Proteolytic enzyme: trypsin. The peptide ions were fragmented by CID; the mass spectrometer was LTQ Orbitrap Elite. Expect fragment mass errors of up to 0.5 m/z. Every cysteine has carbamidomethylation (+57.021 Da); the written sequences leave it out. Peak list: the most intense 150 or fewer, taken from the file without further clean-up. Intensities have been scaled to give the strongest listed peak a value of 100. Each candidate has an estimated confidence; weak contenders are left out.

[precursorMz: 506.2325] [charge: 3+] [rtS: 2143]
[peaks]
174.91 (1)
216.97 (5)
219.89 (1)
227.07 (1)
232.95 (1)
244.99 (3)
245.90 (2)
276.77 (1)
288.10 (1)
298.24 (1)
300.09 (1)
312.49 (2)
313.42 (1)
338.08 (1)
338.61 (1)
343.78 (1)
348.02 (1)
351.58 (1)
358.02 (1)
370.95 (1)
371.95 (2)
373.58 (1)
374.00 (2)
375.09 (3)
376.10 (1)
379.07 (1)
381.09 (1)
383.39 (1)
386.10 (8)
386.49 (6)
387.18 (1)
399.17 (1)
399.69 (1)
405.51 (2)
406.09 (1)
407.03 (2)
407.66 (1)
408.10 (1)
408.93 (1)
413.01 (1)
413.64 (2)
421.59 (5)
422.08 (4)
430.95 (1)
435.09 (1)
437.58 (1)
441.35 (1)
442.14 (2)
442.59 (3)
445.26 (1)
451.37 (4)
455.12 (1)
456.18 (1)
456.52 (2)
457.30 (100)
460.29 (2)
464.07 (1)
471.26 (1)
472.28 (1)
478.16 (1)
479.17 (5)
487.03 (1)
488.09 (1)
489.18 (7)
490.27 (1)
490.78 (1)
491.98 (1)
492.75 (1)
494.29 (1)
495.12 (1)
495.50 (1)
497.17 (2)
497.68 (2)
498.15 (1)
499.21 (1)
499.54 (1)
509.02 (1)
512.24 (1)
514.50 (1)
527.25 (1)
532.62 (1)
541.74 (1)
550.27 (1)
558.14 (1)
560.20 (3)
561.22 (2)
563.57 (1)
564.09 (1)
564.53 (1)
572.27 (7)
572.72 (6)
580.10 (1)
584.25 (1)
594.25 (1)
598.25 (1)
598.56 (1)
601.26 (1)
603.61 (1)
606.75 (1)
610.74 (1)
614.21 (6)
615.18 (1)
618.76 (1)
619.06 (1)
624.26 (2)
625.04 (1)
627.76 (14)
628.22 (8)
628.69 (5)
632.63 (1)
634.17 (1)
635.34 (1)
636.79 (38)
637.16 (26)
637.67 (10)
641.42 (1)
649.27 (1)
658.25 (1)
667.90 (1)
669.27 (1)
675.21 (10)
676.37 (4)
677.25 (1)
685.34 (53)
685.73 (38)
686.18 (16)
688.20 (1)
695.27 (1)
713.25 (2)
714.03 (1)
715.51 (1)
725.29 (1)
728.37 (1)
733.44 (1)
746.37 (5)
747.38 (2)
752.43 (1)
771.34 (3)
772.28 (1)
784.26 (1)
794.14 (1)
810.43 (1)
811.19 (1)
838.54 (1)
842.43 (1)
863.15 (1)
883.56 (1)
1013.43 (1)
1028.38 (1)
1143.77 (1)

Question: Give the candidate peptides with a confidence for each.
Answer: FPEMEHADANSIR, probability 99%

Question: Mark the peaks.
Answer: 216.97 = a2 | 244.99 = b2 | 374.00 = b3 | 375.09 = y3 | 376.10 = y3 13C | 386.10 = b6++ | 421.59 = b7++ | 442.14 = y8++ | 457.30 = y12+++ | 479.17 = b8++ | 489.18 = y4 | 490.27 = y4 13C | 497.68 = y9-H2O++ | 560.20 = y5 | 627.76 = y11-H2O++ | 636.79 = y11++ | 675.21 = y6 | 676.37 = y6 13C | 685.34 = y12++ | 746.37 = y7 | 747.38 = y7 13C | 771.34 = b6 | 772.28 = b6 13C

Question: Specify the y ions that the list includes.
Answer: y3, y4, y5, y6, y7, y8, y11 and y12.